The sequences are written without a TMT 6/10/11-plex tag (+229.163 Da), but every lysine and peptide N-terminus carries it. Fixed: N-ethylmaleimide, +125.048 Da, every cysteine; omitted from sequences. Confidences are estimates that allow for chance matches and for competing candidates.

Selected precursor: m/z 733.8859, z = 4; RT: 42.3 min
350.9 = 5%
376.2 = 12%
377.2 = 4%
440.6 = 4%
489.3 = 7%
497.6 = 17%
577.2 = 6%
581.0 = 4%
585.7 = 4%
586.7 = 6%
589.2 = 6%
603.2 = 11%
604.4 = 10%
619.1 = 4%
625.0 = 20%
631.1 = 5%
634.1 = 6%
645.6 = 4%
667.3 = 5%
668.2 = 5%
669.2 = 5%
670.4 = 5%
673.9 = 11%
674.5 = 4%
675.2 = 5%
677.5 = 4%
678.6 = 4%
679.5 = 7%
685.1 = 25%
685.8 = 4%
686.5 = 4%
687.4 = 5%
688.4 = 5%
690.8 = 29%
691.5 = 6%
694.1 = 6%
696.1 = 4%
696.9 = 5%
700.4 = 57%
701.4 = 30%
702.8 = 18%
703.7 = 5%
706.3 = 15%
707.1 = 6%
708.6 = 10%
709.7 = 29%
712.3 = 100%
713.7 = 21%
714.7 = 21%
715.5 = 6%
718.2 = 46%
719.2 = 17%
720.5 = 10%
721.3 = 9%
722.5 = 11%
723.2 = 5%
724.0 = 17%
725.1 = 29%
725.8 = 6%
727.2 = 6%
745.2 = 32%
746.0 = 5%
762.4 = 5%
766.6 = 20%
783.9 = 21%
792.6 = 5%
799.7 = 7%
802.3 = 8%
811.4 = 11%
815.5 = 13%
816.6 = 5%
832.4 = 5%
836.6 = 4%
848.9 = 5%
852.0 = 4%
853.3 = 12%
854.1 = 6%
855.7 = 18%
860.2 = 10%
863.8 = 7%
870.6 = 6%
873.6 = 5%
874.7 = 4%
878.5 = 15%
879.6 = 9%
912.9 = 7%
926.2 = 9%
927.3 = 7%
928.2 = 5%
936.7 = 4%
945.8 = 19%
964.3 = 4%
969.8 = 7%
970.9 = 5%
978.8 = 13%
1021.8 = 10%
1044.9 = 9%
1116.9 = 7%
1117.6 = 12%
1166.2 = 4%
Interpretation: KYEDICPSTHNM(+15.99)DVPNIK
Assignment confidence: good, 95%
Modified residues: oxidation on M12
Elemental formula: C120[13C]12H209N28[15N]3O39S2
Backbone bonds with an ion: 8 of 17
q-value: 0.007
Fragment assignments: 376.2 y1 | 377.2 y1 iso1 | 489.3 y2 | 603.2 y3 | 625.0 b11^3 | 673.9 b12^3 | 700.4 y4 | 701.4 y4 iso1 | 712.3 b13^3 | 722.5 a2 | 745.2 b14^3 | 811.4 b9^2 | 815.5 b16^3 | 853.3 b17^3

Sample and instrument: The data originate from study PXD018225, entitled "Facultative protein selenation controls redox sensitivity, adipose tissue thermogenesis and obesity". The sample comes from Mus musculus. Cleavage enzyme: trypsin. Instrument = LTQ Orbitrap Velos; fragmentation = CID. The fragment scans are low resolution (about ±0.5 m/z).